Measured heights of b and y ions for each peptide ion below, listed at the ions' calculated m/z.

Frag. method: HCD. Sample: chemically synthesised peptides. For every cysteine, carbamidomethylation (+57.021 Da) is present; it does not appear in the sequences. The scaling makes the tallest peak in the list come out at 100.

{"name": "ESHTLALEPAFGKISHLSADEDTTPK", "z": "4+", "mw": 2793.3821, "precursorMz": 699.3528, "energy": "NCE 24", "mz_values": [1300.602,1114.066,1076.511,1049.526,1022.005,963.427,957.484,908.957,883.433,881.436,876.395,873.439,859.947,817.399,814.423,805.357,799.905,783.717,780.741,771.394,752.394,745.374,743.046,719.367,707.346,690.330,681.672,664.018,650.804,640.339,639.310,638.658,611.328,607.288,606.307,582.628,573.634,568.273,538.759,533.606,525.267,489.748,455.188,446.261,441.222,376.701,354.141,345.213,244.166,147.113], "intensity_values": [2,2,2,3,3,23,53,12,3,27,8,22,7,1,7,6,16,7,5,3,20,2,6,3,5,28,4,1,1,7,28,100,6,2,2,6,8,6,4,1,5,6,4,7,5,2,5,1,12,2], "assignment": ["y12","y21²⁺","y10","b10","y19²⁺","y9","y18²⁺","y17²⁺","b25³⁺","b8","y8","y16²⁺","b16²⁺","b23³⁺","y23³⁺","y7","y15²⁺","b22³⁺","y22³⁺","y14²⁺","b7","b21³⁺","y21³⁺","y20³⁺","y13²⁺","y6","y19³⁺","b19³⁺","y12²⁺","b18³⁺","b6","y18³⁺","b17³⁺","y11²⁺","y17³⁺","y16³⁺","b16³⁺","b5","y10²⁺","y15³⁺","b10²⁺","b9²⁺","b4","y4","b8²⁺","b7²⁺","b3","y3","y2","y1"]}

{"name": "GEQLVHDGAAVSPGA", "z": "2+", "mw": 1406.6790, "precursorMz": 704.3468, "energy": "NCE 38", "mz_values": [1164.564,1077.532,978.464,907.427,836.390,779.368,664.341,527.282,428.214,331.161,315.130,244.129,187.071,147.076], "intensity_values": [5,6,22,14,4,5,10,6,11,18,16,100,3,6], "assignment": ["b12","b11","b10","b9","b8","b7","b6","b5","b4","y4","b3","y3","b2","y2"]}

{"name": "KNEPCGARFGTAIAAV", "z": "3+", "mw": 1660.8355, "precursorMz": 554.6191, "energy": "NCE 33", "mz_values": [1289.606,772.886,737.367,701.848,645.306,609.788,559.264,372.188,260.160,243.145,189.123,118.086], "intensity_values": [1,13,52,70,100,8,1,12,4,5,47,56], "assignment": ["b12","b15²⁺","b14²⁺","b13²⁺","b12²⁺","b11²⁺","b10²⁺","b3","y3","b2","y2","y1"]}

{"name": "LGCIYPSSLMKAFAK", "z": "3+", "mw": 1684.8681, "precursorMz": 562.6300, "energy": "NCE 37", "mz_values": [1242.655,1079.592,982.539,895.507,808.475,786.899,695.391,678.373,621.831,607.291,564.350,540.299,491.773,448.257,436.255,365.218,348.199,331.143,218.150,183.113,171.113,147.113], "intensity_values": [16,92,43,31,11,2,31,4,40,5,24,100,12,7,23,12,2,86,14,5,19,22], "assignment": ["y11","y10","y9","y8","y7","y14²⁺","y6","y12²⁺","y11²⁺","b5","y5","y10²⁺","y9²⁺","y8²⁺","y4","y3","y6²⁺","b3","y2","y3²⁺","b2","y1"]}

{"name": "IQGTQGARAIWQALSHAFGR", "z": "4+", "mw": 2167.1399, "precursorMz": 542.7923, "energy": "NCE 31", "mz_values": [986.517,964.006,935.495,884.971,883.474,858.458,820.942,787.421,685.693,674.337,643.344,643.006,623.999,590.317,587.305,586.802,547.630,493.762,450.246,429.733,394.214,379.209,337.672,299.171,294.156,242.150,232.140,175.119], "intensity_values": [14,6,10,19,7,40,26,36,29,95,100,96,10,13,50,9,12,4,39,11,15,18,24,4,25,33,5,10], "assignment": ["y9","y18²⁺","y17²⁺","y16²⁺","b9","y8","y15²⁺","y7","y19³⁺","y6","y11²⁺","y18³⁺","y17³⁺","y16³⁺","y5","y10²⁺","y15³⁺","y9²⁺","y4","y8²⁺","y7²⁺","y3","y6²⁺","b3","y5²⁺","b2","y2","y1"]}

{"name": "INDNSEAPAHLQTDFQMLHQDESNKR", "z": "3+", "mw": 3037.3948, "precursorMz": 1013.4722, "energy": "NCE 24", "mz_values": [1653.750,1506.682,1432.649,1406.141,1348.628,1291.606,1290.607,1268.064,1257.600,1248.090,1203.543,1183.569,1162.549,1148.050,1146.029,1126.560,1099.524,1082.000,1064.005,1049.465,1013.476,1013.470,995.476,956.928,938.934,912.406,876.417,874.905,824.381,766.867,753.845,748.358,744.316,693.333,673.279,633.331,629.304,563.784,544.236,507.242,504.289,457.204,343.161,228.134,175.119], "intensity_values": [1,1,1,1,1,1,1,1,1,1,1,3,1,9,1,1,1,1,2,1,100,100,2,1,1,1,1,1,1,3,1,1,1,1,1,1,1,1,1,1,1,1,1,1,1], "assignment": ["b15","b14","b25²⁺","y24²⁺","y23²⁺","y22²⁺","b12","b22²⁺","y10","y21²⁺","b21²⁺","y20²⁺","b11","y19²⁺","b20²⁺","y9","y18²⁺","b19²⁺","y17²⁺","b10","y8","b18²⁺","y16²⁺","b17²⁺","y15²⁺","b9","y7","y14²⁺","y13²⁺","y12²⁺","b14²⁺","y6","b7","y11²⁺","b6","y5","y10²⁺","y9²⁺","b5","y8²⁺","y4","b4","b3","b2","y1"]}

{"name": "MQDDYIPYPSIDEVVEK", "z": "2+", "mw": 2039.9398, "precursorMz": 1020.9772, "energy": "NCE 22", "mz_values": [1781.848,1666.821,1551.794,1388.731,1323.593,1275.647,1178.594,1026.424,1015.531,955.457,918.478,863.360,766.308,718.362,694.869,653.224,603.335,490.160,474.292,375.224,375.133,276.155,260.106,147.113], "intensity_values": [1,1,1,6,1,100,2,8,15,1,1,1,57,1,1,14,1,4,1,2,3,1,3,1], "assignment": ["y15","y14","y13","y12","b11","y11","y10","b8","y9","y16²⁺","y8","b7","b6","y6","y12²⁺","b5","y5","b4","y4","y3","b3","y2","b2","y1"]}

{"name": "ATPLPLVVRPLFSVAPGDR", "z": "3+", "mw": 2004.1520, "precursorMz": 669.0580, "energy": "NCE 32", "mz_values": [1058.563,917.041,868.515,811.972,763.446,706.904,657.370,515.257,444.220,383.229,270.145,222.614,175.119,173.092], "intensity_values": [2,26,5,100,9,18,5,3,4,2,2,2,5,4], "assignment": ["y10","y17²⁺","y16²⁺","y15²⁺","y14²⁺","y13²⁺","y12²⁺","y5","y4","b4","b3","y4²⁺","y1","b2"]}